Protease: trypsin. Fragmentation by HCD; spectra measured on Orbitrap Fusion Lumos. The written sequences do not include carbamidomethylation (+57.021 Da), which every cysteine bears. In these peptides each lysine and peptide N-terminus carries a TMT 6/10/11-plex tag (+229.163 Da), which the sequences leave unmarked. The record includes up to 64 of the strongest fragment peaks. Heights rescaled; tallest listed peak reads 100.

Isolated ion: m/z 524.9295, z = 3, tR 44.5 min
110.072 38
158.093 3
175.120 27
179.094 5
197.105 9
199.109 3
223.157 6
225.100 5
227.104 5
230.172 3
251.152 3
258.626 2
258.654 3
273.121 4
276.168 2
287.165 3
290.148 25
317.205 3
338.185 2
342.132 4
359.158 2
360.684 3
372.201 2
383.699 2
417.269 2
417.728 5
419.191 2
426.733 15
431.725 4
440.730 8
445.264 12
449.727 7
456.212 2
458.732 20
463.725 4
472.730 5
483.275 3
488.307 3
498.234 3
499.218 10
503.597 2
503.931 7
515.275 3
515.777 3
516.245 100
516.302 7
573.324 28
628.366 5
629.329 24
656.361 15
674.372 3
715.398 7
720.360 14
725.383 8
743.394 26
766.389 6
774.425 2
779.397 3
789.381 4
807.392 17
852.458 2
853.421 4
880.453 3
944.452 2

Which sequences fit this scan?
SQAGM[+15.9949]SHIPEDR
Certainty: confident, 99%

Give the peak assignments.
y1 175.12
y2 290.15
y3 419.19
y4 516.25
y4^2 258.63
y5 629.33
y6 766.39
y6^2 383.70
y7 853.42
b1 317.21
b2 445.26
b3 516.30
b4 573.32
b5 720.36
b6 807.39
b7 944.45
b7^2 472.73
y1-NH3 158.09
y2-NH3 273.12
y4-H2O 498.23
y4-NH3 499.22
b5-CH4SO 656.36
b6-CH4SO 743.39
b6-H2O 789.38
b7-CH4SO 880.45
b7-H2O^2 463.73
a2 417.27
a3 488.31
a6 779.40
parent-CH4SO^3 503.60
internal SH-CO 197.11
internal PE-CO 199.11
internal HI-CO 223.16
internal SH 225.10
internal PE 227.10
internal HI 251.15
internal SHI 338.19
internal PED 342.13
imm(H) 110.07
whole tag 230.17

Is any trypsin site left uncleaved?
It has none.

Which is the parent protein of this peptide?
ABC transporter related (Dhaf_2258, B8FSS8), residues 332 to 343.